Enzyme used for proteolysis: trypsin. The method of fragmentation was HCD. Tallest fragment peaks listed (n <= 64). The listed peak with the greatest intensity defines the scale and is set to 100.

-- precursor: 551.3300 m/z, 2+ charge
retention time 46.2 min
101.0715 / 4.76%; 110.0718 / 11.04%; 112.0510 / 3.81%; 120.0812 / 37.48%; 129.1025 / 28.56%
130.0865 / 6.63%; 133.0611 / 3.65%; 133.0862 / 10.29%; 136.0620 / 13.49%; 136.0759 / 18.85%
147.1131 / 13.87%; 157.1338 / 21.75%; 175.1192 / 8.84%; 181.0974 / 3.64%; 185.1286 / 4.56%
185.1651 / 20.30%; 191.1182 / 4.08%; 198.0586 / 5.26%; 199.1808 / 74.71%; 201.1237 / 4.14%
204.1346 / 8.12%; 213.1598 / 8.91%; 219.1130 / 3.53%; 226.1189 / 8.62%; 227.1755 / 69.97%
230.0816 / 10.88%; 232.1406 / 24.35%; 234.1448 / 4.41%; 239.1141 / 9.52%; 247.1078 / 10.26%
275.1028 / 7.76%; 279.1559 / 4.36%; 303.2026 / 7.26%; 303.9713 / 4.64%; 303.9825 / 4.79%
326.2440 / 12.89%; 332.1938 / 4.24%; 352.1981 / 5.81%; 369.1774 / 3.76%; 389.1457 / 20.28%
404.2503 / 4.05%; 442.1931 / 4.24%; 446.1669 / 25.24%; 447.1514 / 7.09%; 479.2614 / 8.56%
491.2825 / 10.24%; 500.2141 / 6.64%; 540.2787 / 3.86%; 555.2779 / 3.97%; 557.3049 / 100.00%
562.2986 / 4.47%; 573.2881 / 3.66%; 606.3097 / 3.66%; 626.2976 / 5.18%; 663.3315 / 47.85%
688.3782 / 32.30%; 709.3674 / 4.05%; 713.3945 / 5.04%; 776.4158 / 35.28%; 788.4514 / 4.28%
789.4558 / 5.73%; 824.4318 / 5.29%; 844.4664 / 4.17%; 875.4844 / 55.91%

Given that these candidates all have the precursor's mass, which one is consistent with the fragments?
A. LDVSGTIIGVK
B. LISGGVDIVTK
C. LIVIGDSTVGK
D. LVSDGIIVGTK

C - LIVIGDSTVGK. How many b and y ions match? 3 for A, 4 for B, 11 for C and 3 for D.

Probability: 99%
Ion assignments:
- y(1)-H2O, 129.1025
- y(1)-NH3, 130.0865
- y(1), 147.1131
- a(2), 199.1808
- y(2), 204.1346
- b(2), 227.1755
- y(3), 303.2026
- b(3), 326.2440
- y(4), 404.2503
- y(5), 491.2825
- y(6), 606.3097
- y(7), 663.3315
- y(8), 776.4158
- y(9), 875.4844